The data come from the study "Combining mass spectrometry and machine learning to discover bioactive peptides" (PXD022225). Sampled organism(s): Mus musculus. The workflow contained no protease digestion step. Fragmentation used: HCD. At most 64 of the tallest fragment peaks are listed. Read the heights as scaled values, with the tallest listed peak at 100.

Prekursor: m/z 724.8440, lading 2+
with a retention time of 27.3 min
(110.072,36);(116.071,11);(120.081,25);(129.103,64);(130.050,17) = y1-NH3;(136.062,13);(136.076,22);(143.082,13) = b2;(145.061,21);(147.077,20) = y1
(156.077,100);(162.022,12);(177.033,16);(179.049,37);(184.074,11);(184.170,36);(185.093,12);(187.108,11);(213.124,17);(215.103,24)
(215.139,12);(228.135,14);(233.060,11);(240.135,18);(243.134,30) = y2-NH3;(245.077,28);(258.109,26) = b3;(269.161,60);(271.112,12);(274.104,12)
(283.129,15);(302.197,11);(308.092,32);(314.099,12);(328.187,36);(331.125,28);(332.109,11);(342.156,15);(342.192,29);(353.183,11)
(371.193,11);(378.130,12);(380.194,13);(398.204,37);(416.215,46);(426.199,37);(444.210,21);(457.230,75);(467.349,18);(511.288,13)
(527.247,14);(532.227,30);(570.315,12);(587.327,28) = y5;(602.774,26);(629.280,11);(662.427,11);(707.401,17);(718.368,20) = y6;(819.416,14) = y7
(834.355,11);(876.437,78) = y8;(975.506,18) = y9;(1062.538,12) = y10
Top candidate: AADESVGTMGNRLQ
Posterior probability: 0.99
PTMs: none
Calculated mass: 1447.6725 Da
Cleavages seen: 9 of 13
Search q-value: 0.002
From protein: Fructose-bisphosphate aldolase B (Aldob, Q91Y97)